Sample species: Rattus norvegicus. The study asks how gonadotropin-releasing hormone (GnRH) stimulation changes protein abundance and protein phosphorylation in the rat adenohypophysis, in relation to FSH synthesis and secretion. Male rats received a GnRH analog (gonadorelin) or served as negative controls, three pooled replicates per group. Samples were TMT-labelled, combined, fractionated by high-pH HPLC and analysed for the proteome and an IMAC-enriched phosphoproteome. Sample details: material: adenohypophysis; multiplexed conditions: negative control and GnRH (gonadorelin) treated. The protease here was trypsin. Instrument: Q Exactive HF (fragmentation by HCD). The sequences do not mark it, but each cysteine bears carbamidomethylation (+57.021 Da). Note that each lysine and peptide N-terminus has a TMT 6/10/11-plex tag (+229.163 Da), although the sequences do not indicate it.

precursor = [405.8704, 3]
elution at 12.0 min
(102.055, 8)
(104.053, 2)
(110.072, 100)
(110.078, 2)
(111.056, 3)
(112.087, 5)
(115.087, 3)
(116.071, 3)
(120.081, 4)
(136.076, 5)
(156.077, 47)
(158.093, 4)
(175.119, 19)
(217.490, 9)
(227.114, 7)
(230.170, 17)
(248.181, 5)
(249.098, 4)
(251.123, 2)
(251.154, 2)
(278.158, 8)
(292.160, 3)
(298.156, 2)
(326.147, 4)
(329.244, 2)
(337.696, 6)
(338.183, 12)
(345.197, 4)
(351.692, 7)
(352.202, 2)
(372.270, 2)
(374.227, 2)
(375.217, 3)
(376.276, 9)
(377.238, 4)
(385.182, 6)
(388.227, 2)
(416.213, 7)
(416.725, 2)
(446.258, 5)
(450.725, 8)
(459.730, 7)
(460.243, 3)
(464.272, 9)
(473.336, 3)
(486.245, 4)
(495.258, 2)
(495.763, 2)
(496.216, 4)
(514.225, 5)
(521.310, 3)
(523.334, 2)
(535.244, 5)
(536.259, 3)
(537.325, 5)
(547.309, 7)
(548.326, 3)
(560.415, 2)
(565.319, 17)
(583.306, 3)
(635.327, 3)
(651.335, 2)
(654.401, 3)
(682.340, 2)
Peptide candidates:
1) FSTHESAAH - 0.99
Precursor mass error: +0.9 ppm
Precursor neutral mass: 1214.589 Da
Cleavage: one end was not made by the enzyme
Order not shown by the fragments: none
Peak labels: 156.077 = y1 +H, 227.114 = y2 +A, 298.156 = y3 +A, 385.182 = y4 +S, 514.225 = y5 +E, 326.147 = y6++ +H, 377.238 = b1 +F, 464.272 = b2 +S, 565.319 = b3 +T, 351.692 = b4++ +H, 416.213 = b5++ +E, 459.730 = b6++ +S, 496.216 = y5-H2O, 446.258 = b2-H2O, 547.309 = b3-H2O, 450.725 = b6-H2O++, 486.245 = b7-H2O++, 537.325 = a3, 102.055 = Imm-E, 110.072 = Imm-H, 120.081 = Imm-F, 230.170 = whole tag